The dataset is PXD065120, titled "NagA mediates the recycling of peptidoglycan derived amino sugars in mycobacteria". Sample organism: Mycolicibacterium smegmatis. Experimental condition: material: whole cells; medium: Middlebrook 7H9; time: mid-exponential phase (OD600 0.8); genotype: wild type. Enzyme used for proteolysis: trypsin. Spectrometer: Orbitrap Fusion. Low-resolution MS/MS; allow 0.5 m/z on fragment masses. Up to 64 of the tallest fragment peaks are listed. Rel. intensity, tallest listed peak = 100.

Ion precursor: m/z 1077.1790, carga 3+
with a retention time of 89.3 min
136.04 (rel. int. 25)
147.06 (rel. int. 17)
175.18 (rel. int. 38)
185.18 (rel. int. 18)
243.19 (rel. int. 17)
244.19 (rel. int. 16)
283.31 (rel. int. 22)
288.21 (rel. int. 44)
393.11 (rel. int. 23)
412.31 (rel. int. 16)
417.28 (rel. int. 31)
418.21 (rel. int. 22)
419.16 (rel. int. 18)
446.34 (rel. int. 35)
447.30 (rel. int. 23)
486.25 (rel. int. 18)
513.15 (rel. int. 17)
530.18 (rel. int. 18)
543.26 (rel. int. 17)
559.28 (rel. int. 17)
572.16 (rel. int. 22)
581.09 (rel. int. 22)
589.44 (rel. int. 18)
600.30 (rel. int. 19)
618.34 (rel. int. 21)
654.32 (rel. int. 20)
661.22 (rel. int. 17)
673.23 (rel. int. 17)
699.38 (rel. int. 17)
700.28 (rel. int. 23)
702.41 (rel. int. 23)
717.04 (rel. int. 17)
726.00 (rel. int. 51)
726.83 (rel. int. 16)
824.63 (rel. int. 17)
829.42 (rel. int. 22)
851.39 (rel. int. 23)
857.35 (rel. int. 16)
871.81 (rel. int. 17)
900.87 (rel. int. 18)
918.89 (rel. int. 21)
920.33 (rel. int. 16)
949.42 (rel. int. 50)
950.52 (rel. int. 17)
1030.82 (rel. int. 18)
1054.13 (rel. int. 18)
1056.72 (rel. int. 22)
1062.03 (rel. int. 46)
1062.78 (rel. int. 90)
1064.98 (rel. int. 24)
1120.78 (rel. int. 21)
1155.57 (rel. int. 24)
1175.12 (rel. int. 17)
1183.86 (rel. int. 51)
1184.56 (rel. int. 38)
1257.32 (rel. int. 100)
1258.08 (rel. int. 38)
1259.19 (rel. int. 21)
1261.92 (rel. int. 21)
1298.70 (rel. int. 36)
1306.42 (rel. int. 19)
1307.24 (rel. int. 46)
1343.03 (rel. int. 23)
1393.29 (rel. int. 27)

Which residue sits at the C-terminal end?
R = arginine.

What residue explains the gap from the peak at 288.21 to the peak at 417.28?
That is a gap of 129.07, so it matches glutamate (E) (residue mass 129.04).

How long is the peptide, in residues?
28 amino acid residues.

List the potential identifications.
#1 GPQYTAVFGWPEPYADGADKLDRYDEIR [99%]

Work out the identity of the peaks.
1257.32,y21++
726.00,y12++
1183.86,y20++
949.42,y16++
1062.03,y18++
288.21,y2
175.18,y1
446.34,b4
417.28,y3
136.04,imm. Y
851.39,y6
700.28,b7-NH3
283.31,b3
618.34,b6
918.89,b17++
600.30,b6-H2O
530.18,b5-NH3
900.87,y15++
699.38,b7-H2O
871.81,y22+++

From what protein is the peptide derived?
EvbL (MSMEG_6750, A0R720), residues 202 to 229 (other genes whose proteins hold it: 1).

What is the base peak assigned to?
The signal at m/z 1257.32 corresponds to y21++, namely the last 21 residues (FGWPEPYADGADKLDRYDEIR), charge 2+.

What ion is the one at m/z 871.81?
m/z 871.81 is y22+++: the last 22 residues (VFGWPEPYADGADKLDRYDEIR), charge 3+.

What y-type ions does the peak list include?
y1, y2, y3, y6, y12, y15, y16, y18, y20, y21 and y22.